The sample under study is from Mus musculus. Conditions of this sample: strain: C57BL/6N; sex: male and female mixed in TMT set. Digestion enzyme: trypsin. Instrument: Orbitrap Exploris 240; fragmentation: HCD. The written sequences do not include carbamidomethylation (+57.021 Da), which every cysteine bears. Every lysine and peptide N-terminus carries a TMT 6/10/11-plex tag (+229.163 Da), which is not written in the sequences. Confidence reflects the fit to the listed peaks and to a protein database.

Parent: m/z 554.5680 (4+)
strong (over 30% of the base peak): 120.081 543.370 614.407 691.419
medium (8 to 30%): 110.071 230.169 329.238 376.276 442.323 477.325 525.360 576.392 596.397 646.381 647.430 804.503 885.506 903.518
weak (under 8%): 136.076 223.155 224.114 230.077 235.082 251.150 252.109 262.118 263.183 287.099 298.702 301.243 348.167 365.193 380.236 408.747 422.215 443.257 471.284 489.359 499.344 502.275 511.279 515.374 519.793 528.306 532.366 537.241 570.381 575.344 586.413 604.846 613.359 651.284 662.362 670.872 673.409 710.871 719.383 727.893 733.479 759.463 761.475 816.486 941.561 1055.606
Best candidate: VITAFNDGLNHLDSLK, 99%
Mods: only the fixed ones
Elemental formula: C94[13C]8H165N23[15N]2O29
Calculated mass: 2214.2414 Da
Error: +0.7 ppm
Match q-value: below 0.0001
Neutral mass: 2214.243 Da
Order taken from the database: G8-L9
Marked peaks: {"110.071": "imm. H", "120.081": "imm. F", "223.155": "int(HL-CO)", "224.114": "int(NH-CO)", "230.077": "int(ND)", "230.169": "intact tag", "251.150": "int(HL)", "252.109": "int(NH)", "262.118": "int(FN)", "287.099": "int(NDG)", "301.243": "a1", "329.238": "b1", "365.193": "int(LNH)", "376.276": "y1", "422.215": "int(GLNH)", "442.323": "b2", "471.284": "y6^2", "489.359": "y2", "515.374": "a3", "519.793": "y7-NH3^2", "525.360": "b3-H2O", "528.306": "y7^2", "543.370": "b3", "576.392": "y3", "586.413": "a4", "596.397": "b4-H2O", "604.846": "y9-NH3^2", "613.359": "y9^2", "614.407": "b4", "662.362": "y10-NH3^2", "670.872": "y10^2", "673.409": "y4-H2O", "691.419": "y4", "719.383": "y11-NH3^2", "727.893": "y11^2", "733.479": "a5", "761.475": "b5", "804.503": "y5", "941.561": "y6", "1055.606": "y7"}
Probably mixed in: TLMALGSLAVTK, charge 3, m/z 555.01; its peaks: y2 477.325, b3 575.344, b4 646.381, y4 647.430, b5 759.463, b6 816.486, b7 903.518